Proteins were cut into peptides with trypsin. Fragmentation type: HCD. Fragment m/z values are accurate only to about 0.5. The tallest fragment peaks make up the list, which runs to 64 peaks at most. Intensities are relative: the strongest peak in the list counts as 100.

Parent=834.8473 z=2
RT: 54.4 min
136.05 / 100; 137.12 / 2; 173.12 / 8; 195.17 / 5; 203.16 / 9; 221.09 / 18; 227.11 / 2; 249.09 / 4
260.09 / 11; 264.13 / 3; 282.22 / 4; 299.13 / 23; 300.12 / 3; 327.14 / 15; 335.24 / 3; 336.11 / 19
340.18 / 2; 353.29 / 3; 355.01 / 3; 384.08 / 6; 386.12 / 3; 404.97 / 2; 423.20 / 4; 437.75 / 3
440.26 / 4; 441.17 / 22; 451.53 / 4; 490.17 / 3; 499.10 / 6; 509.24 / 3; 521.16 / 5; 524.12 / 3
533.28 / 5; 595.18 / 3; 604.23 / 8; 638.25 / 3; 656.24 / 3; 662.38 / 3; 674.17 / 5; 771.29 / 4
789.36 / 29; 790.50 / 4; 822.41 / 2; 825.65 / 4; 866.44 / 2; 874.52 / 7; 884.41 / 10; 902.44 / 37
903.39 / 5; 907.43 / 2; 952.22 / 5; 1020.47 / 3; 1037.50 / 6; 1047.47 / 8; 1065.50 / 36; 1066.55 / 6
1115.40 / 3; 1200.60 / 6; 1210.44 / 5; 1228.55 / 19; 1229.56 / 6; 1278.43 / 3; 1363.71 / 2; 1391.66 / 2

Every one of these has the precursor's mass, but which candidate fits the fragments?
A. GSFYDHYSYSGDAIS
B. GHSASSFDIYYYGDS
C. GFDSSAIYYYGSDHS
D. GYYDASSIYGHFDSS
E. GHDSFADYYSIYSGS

(B)

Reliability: confident
Fragment assignments: 136.05: immonium Y, 195.17: b2, 203.16: y2-H2O, 221.09: y2, 260.09: y3-H2O, 264.13: b3-H2O, 282.22: b3, 335.24: b4-H2O, 336.11: b4-NH3, 353.29: b4, 440.26: b5, 441.17: y4, 509.24: b6-H2O, 604.23: y5, 656.24: b7-H2O, 674.17: b7, 771.29: b8-H2O, 789.36: b8, 790.50: b8 M+1, 874.52: a9, 884.41: b9-H2O, 902.44: b9, 903.39: b9 M+1, 1037.50: a10, 1047.47: b10-H2O, 1065.50: b10, 1066.55: b10 M+1, 1200.60: a11, 1228.55: b11, 1363.71: a12, 1391.66: b12